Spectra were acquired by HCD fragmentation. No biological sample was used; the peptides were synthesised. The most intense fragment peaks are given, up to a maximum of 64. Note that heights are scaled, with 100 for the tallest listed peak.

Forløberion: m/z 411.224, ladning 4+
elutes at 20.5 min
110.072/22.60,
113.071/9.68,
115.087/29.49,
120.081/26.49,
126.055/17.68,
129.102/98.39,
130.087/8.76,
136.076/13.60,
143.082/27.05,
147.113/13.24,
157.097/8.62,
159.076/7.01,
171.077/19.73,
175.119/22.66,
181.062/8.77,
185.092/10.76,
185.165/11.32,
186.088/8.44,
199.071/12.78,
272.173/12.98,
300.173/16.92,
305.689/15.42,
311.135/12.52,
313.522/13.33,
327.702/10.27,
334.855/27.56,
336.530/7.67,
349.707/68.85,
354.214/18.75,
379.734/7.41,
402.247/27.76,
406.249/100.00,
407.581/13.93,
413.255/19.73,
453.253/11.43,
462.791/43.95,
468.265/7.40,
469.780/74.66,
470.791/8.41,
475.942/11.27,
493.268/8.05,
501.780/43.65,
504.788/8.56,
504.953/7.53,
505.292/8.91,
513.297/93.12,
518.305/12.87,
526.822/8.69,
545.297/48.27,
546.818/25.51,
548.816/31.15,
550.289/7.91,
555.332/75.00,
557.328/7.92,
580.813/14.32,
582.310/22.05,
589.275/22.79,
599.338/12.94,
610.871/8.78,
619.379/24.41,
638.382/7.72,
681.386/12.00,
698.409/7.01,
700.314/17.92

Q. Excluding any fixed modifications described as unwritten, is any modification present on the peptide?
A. Nope.

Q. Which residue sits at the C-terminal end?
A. R = arginine.

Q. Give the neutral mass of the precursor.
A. M = (m/z − 1.00728) × 4 = 1640.867 Da.

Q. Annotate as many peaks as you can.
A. 175.119 y1+ +R, 272.173 y2+ +P, 599.338 y5+ +NGR, 300.173 y5++, 698.409 y6+ +V, 349.707 y6++, 406.249 y7++ +L, 462.791 y8++ +I, 526.822 y9++ +Q, 555.332 y10++ +G, 619.379 y11++ +K, 413.255 y11+++, 475.942 y13+++ +GM, 504.953 y14+++ +S, 468.265 y4-NH3+, 582.310 y5-NH3+, 681.386 y6-NH3+, 518.305 y9-NH3++, 546.818 y10-NH3++, 610.871 y11-NH3++, 199.071 b2-H2O+, 700.314 b7-H2O+, 505.292 y14+++ isotope

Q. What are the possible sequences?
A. ESGMKGQILVNGRPR
Chance of being right: 0.90

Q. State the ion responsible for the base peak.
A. The ion at m/z 406.249 is y7++, corresponding to the last 7 residues (LVNGRPR), charge 2+.

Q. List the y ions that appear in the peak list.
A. y1, y2, y5, y6, y7, y8, y9, y10, y11, y13 and y14.